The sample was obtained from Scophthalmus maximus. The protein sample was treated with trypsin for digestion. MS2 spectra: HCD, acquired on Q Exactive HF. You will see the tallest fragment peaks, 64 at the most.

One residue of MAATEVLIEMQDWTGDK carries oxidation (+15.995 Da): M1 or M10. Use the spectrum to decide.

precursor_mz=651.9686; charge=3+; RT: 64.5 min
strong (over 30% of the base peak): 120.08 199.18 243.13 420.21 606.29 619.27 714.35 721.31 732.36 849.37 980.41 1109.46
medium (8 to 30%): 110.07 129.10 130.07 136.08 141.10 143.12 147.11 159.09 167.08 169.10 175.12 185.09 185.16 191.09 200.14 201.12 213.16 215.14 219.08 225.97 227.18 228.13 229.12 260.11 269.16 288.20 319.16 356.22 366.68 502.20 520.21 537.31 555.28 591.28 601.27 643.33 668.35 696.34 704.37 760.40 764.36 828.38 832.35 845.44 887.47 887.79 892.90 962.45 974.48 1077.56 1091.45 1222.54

M(ox)AATEVLIEMQDWTGDK, modified at M1. The assignment to M1 agrees with b7 at 732.36, y8 at 980.41 and y9 at 1109.46, while the assignment to M10 does not.

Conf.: 0.99
Assigned peaks: 129.10: y1-H2O; 147.11: y1; 159.09: immonium W; 185.16: internal-VL-CO; 191.09: a2; 199.18: internal-LI-CO; 201.12: internal-EV-CO; 213.16: internal-VL; 215.14: internal-IE-CO; 219.08: b2; 227.18: internal-LI; 229.12: internal-EV; 243.13: internal-IE; 260.11: internal-MQ; 319.16: y3; 356.22: internal-LIE; 420.21: y4; 502.20: b5-H2O; 520.21: b5; 555.28: b6-CH4SO; 591.28: a6; 601.27: b6-H2O; 606.29: y5; 619.27: b6; 704.37: a7; 714.35: b7-H2O; 721.31: y6; 732.36: b7; 832.35: y7-NH3; 845.44: b8; 849.37: y7; 974.48: b9; 980.41: y8; 1091.45: y9-H2O; 1109.46: y9; 1222.54: y10